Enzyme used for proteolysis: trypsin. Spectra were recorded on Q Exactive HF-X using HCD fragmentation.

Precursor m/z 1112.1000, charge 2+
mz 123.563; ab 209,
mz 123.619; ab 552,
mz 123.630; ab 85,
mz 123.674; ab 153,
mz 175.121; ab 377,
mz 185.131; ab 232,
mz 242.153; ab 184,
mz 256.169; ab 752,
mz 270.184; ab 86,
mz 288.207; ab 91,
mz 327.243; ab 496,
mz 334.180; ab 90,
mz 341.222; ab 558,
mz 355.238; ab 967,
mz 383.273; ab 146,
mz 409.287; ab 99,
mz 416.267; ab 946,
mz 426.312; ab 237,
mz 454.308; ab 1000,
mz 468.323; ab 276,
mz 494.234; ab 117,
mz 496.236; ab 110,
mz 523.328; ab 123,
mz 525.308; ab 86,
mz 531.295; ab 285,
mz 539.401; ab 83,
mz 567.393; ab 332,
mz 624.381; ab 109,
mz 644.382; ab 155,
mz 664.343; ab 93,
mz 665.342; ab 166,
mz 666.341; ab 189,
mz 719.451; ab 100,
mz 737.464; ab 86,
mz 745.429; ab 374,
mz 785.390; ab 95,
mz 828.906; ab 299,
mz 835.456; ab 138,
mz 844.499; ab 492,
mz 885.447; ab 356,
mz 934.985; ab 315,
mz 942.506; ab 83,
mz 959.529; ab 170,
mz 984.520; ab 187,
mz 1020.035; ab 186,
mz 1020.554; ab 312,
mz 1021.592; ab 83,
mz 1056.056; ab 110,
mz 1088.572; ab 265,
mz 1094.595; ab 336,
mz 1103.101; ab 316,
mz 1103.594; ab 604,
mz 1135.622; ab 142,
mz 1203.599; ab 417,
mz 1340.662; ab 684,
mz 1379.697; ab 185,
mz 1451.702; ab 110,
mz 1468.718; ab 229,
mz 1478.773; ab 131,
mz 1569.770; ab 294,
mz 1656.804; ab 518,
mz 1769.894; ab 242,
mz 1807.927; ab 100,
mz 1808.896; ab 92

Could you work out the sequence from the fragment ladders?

The 2+ precursor at m/z 1112.1000 corresponds to a neutral mass of 2222.185 Da.

y series, read from the C-terminus, beginning at water plus a proton (19.018):
y1 175.121: +156.103 = R
y2 288.207: +113.086 = L/I
y3 416.267: +128.060 = Q
y4 531.295: +115.028 = D
y5 644.382: +113.087 = L/I
y6 745.429: +101.047 = T
y7 844.499: +99.070 = V
y8 959.529: +115.030 = D
y9 1088.572: +129.043 = E
y10 1203.599: +115.027 = D
y11 1340.662: +137.063 = H
y12 1468.718: +128.056 = Q
y13 1569.770: +101.052 = T
y14 1656.804: +87.034 = S
y15 1769.894: +113.090 = L/I
From the end of the y ladder to the whole peptide (MH+): 453.30 = an unresolved gap

Here is the b series, read from the N-terminus and starting from a proton (1.007):
b2 185.131: +184.124 = a gap, perhaps A + L/I
b3 256.169: +71.038 = A
b4 355.238: +99.069 = V
b5 454.308: +99.070 = V
b6 567.393: +113.085 = L/I
b? 1135.622: +568.229 = an unresolved gap
b? 1379.697: +244.075 = a gap, perhaps D + E, or M(+15.99) + P
b? 1478.773: +99.076 = V
b? 1807.927: +329.154 = an unresolved gap
Delta mass, final b ion to full peptide (MH+ minus water): 397.26 = an unresolved gap

That gives {184.124}AVVLSTQHDEDVTLDQLR; these steps do not settle the rest. Any L could be I.

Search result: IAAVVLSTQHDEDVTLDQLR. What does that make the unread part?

- IA: calculated 184.121, observed 184.124
The whole peptide comes to 2222.154 Da, against 2222.185 measured.

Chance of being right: 99%
Ion assignments: 175.121 y1 | 185.131 b2 | 242.153 internal QL | 256.169 b3 | 270.184 internal AVV | 288.207 y2 | 327.243 a4 | 341.222 internal AAVV | 355.238 b4 | 383.273 internal AVVL | 416.267 y3 | 426.312 a5 | 454.308 b5 | 531.295 y4 | 539.401 a6 | 567.393 b6 | 644.382 y5 | 737.464 b8-H2O | 745.429 y6 | 785.390 y13++ | 828.906 y14++ | 844.499 y7 | 885.447 y15++ | 934.985 y16++ | 942.506 y8-NH3 | 959.529 y8 | 984.520 y17++ | 1020.035 y18++ | 1088.572 y9 | 1103.101 p-H2O++ | 1103.594 p-NH3++ | 1135.622 b11 | 1203.599 y10 | 1340.662 y11 | 1379.697 b13 | 1451.702 y12-NH3 | 1468.718 y12 | 1478.773 b14 | 1569.770 y13 | 1656.804 y14 | 1769.894 y15 | 1807.927 b17